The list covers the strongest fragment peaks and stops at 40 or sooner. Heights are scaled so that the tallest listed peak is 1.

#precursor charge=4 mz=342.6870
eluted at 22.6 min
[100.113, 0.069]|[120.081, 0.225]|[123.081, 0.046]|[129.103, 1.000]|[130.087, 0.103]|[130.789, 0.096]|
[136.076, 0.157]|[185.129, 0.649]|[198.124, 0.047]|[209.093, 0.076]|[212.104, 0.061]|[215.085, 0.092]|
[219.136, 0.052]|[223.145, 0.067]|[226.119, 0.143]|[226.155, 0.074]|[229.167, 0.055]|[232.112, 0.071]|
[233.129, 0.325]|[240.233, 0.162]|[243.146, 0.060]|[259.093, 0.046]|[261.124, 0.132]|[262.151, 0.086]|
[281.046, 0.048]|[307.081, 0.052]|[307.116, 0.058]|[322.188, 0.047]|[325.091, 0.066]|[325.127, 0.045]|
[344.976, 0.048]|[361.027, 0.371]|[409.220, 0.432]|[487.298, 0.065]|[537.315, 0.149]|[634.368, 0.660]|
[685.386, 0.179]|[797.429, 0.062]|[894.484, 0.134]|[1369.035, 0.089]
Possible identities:
1. CKNKPYPKSRF (confidence 99%)
Mods: none
Formula: C62H98N18O15S
Theoretical neutral mass: 1366.7180 Da
Error: +0.7 ppm
Matched intensity: 32%
Backbone bonds with an ion: 7 of 10
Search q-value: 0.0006
Assignments: Imm-F at 120.081; Imm-Y at 136.076; b2-NH3 at 215.085; b2 at 232.112; y2 at 322.188; y3 at 409.220; y4 at 537.315; y5 at 634.368; y6 at 797.429; y7 at 894.484

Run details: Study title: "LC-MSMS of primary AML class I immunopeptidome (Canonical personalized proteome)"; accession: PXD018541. Sample: Homo sapiens. Sample details: material: leukemic blasts; clinical group: acute myeloid leukemia; extract: MHC class I peptides. Enzyme: none (no digestion step). What were the spectra measured on? Q Exactive HF.